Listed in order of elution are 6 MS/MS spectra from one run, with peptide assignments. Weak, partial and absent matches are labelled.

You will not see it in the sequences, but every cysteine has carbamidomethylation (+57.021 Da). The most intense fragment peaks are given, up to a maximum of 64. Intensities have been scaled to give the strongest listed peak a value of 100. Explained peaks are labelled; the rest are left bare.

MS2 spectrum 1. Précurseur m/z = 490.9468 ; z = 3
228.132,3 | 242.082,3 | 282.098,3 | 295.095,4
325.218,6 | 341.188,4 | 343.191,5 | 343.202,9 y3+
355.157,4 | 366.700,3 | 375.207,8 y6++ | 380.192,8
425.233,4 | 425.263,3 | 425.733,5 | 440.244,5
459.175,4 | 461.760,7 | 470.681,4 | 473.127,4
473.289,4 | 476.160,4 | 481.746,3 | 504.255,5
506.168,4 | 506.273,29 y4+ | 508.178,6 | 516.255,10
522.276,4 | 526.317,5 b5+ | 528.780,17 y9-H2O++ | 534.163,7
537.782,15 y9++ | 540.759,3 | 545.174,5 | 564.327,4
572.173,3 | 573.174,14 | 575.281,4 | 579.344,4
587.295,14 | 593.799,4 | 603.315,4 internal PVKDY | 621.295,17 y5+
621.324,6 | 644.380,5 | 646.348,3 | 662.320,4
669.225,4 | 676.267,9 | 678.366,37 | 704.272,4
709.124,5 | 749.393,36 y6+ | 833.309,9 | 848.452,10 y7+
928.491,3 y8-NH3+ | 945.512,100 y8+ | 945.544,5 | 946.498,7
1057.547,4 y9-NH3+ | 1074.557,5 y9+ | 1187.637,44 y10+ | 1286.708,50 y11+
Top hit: LAVLEPVKDYPAR
Certainty: 99%

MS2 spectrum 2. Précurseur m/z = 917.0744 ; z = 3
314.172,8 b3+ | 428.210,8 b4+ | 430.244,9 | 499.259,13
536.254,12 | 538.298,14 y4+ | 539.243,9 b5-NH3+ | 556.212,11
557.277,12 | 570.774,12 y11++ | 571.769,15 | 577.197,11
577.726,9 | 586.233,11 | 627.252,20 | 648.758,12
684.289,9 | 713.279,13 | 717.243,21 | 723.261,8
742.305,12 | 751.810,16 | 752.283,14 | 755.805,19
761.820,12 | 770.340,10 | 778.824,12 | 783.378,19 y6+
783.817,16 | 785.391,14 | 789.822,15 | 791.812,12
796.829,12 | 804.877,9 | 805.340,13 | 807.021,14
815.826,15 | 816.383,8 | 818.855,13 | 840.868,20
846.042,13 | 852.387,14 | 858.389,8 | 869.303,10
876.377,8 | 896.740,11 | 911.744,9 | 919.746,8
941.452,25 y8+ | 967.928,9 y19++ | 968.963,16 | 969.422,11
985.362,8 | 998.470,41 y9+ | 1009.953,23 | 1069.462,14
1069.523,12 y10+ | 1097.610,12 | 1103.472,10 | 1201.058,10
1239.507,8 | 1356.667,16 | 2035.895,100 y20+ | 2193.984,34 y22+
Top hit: VDVNQGTTDVDSPTAAAAGGTMNYVTR + a potassium ion in place of a proton (+37.956 Da) (site open)
Certainty: 40%
Competing matches: other 60%

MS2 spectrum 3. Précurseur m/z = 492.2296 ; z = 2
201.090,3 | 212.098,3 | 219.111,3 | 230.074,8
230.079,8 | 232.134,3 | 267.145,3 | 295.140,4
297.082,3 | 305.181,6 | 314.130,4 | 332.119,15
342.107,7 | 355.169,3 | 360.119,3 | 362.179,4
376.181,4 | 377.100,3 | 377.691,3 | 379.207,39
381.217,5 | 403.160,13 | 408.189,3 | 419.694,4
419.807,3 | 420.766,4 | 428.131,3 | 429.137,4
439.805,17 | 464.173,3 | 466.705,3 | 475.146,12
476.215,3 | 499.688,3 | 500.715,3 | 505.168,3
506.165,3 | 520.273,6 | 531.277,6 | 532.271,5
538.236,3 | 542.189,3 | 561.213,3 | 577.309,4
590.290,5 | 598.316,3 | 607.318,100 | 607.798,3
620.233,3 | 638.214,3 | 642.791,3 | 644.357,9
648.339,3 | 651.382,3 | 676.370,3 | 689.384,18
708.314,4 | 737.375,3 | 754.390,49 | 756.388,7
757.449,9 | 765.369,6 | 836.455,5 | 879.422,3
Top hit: not identified

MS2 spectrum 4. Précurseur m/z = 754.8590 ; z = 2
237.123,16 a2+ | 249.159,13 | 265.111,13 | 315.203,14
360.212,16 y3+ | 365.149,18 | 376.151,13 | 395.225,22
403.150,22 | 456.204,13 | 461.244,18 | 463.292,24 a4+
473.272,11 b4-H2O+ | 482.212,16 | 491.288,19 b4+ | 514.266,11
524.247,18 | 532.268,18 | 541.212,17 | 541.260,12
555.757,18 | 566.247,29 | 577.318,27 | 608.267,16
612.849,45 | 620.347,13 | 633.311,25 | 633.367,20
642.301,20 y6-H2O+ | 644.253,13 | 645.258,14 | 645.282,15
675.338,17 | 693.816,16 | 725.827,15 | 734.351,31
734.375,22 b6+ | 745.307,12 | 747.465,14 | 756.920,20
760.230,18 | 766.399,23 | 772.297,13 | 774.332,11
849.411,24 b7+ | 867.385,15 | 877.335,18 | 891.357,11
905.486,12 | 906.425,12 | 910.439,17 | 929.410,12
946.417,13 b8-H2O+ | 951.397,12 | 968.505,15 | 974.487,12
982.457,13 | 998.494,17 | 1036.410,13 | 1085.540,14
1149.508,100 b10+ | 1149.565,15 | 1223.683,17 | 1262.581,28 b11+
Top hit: TYLLQDDDGQIID
Certainty: 65%
Competing matches: other 35%

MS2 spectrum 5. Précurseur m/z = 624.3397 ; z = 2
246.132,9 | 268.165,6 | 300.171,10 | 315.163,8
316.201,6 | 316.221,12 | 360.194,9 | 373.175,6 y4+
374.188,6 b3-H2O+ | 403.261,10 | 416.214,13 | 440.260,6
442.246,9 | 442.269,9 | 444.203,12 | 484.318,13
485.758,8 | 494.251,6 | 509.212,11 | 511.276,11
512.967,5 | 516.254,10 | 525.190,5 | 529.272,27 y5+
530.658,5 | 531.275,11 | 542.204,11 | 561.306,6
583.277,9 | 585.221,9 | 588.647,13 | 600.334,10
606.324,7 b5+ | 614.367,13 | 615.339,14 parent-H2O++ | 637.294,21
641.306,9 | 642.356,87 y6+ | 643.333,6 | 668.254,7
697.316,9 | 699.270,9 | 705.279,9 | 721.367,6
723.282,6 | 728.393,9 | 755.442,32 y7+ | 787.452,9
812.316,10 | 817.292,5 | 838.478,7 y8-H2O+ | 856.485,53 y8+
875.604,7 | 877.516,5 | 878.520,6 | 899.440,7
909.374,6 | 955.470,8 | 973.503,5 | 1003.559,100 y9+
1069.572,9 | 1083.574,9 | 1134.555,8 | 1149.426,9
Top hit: LMFTILRPGEA
Certainty: 99%

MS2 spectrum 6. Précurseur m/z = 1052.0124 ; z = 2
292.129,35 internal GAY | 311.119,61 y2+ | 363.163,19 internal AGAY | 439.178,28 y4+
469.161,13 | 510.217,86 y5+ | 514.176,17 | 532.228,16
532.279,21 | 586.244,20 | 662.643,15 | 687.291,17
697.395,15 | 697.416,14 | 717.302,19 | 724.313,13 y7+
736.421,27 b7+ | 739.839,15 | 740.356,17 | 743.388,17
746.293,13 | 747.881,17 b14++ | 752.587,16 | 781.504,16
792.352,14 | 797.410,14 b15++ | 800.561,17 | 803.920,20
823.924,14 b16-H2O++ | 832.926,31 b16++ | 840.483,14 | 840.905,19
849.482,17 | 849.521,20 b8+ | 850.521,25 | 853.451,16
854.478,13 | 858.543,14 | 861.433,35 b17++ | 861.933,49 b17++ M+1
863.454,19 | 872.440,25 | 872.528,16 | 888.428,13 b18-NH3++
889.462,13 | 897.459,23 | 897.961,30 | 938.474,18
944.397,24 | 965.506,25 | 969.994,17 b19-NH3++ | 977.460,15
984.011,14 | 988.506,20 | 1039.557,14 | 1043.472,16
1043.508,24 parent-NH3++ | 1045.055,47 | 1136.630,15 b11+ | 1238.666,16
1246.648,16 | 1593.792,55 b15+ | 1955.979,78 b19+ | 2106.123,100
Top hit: SATLIHLIDATQDDVAGAYE
Certainty: 99%

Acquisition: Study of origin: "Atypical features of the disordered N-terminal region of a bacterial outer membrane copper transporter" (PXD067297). organism=Caulobacter vibrioides NA1000. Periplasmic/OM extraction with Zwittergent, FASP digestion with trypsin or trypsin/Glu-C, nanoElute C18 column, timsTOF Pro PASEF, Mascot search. Sample details: strain: NA1000; medium: PYE. Digestion of the proteins employed trypsin. Instrument = timsTOF Pro.